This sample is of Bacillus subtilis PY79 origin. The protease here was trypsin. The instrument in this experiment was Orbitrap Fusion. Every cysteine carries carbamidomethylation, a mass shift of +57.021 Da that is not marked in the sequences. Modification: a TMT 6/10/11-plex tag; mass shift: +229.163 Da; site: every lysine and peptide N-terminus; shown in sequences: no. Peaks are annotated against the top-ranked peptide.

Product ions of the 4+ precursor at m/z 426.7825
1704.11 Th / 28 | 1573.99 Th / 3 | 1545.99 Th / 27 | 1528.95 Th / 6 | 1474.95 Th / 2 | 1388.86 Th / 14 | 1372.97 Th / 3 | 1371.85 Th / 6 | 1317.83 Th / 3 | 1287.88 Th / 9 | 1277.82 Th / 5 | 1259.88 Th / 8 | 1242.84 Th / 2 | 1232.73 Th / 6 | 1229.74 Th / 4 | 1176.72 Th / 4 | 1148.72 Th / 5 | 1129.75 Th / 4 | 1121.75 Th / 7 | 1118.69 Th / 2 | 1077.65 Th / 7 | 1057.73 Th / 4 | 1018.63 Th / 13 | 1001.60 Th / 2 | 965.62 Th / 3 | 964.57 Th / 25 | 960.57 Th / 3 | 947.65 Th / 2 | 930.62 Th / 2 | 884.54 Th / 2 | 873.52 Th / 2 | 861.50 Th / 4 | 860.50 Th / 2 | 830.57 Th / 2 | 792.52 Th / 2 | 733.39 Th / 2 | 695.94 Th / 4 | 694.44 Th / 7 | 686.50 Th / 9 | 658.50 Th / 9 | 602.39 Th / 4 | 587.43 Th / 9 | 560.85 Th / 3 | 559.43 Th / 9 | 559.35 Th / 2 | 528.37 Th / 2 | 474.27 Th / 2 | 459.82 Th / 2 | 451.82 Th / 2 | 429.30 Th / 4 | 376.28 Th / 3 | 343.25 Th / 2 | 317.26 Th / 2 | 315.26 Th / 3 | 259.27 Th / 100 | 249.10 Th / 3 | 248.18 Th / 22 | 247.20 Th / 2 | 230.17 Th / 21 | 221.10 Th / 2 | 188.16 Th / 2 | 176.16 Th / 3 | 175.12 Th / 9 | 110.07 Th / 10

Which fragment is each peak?
175.12 is y1 | 230.17 is whole tag | 559.35 is y7++ | 559.43 is a1 | 587.43 is b1 | 658.50 is a2 | 686.50 is b2 | 930.62 is b4 | 1001.60 is y6-NH3 | 1018.63 is y6 | 1259.88 is a5 | 1287.88 is b5 | 1704.11 is precursor

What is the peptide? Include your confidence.
KVPFKIER
Estimated confidence: 99%

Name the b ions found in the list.
b1, b2, b4 and b5.

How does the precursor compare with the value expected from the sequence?
Computed m/z 426.7839, giving -3.4 ppm error.

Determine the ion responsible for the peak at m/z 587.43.
The ion b1 gives the peak at m/z 587.43; it corresponds to the first residue (K), charge 1+.

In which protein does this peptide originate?
CdaA regulatory protein CdaR (cdaR, O34659), residues 236 to 243.